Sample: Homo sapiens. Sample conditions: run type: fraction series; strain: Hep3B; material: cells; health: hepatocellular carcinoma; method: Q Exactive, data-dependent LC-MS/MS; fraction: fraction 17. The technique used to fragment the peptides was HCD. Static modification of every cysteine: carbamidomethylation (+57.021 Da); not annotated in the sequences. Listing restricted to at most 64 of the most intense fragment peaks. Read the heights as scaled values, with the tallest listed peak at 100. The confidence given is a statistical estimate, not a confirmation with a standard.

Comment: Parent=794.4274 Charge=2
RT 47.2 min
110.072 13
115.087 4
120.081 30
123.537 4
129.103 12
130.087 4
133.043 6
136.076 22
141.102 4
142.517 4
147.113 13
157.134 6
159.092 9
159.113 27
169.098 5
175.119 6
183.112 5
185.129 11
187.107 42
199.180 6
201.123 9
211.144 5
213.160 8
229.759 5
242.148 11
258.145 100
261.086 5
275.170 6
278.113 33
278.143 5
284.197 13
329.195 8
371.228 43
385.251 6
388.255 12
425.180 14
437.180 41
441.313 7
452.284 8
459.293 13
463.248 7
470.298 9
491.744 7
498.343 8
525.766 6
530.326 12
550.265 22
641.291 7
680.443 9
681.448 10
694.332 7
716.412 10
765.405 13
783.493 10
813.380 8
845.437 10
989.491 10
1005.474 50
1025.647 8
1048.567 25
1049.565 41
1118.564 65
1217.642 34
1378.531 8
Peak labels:
147.113,y(1)
275.170,y(2)
388.255,y(3)
459.293,y(4)
530.326,y(5)
716.412,y(6)
1005.474,y(8)
1118.564,y(9)
1217.642,y(10)
187.107,b(2)
258.145,b(3)
371.228,b(4)
470.298,b(5)
129.103,y(1)-H2O
130.087,y(1)-NH3
169.098,b(2)-H2O
452.284,b(5)-H2O
159.113,a(2)
157.134,internal AL-CO
185.129,internal AL
213.160,internal LV
242.148,internal LQ
284.197,internal VAL
133.043,Imm-C(cam)
159.092,Imm-W
Possible sequences:
  SVALVICEWAALQK (fairly confident, 90%)
Mods: only the fixed ones
Elemental formula: C72H118N18O20S
Mass error: -5.5 ppm
Matched intensity: 54%
Cleavages seen: 11 of 13
Protein: TATA-binding protein-associated factor 172 (BTAF1, O14981)
Location: 728-741